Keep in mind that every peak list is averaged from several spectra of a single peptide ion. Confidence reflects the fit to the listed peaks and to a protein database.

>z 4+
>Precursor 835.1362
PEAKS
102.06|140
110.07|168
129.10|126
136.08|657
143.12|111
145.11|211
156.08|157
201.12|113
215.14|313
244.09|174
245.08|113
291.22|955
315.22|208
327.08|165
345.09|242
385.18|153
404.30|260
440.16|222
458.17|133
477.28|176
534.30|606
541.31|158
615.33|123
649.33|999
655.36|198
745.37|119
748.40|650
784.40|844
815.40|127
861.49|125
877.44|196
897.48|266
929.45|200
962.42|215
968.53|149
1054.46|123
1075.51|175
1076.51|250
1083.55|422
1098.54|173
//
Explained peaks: 291.22 -> y1, 477.28 -> y3, 534.30 -> y4, 315.22 -> b2, 541.31 -> b4, 655.36 -> b5, 784.40 -> b6, 897.48 -> b7, 968.53 -> b8, 1083.55 -> b9, 244.09 -> internal EN, 102.06 -> imm. E, 136.08 -> imm. Y, 145.11 -> intact tag
Shortlist:
1. [iTRAQ4plex]-GLPENEIADMGEC[Carbamidomethyl]SYDQGGYFIVNGGEK[iTRAQ4plex]	good, 90%
Mods: an iTRAQ 4-plex tag on the N-terminus, carbamidomethylation on C13 and an iTRAQ 4-plex tag on K28 | Elemental formula: C138[13C]6H217N35[15N]2O50S2 | Calculated mass: 3336.5158 Da | Order not shown by the fragments: G1-L2, P3-E4, M10-N24, G26-E27

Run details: Sample: Plasmodium falciparum. Fragmentation: HCD.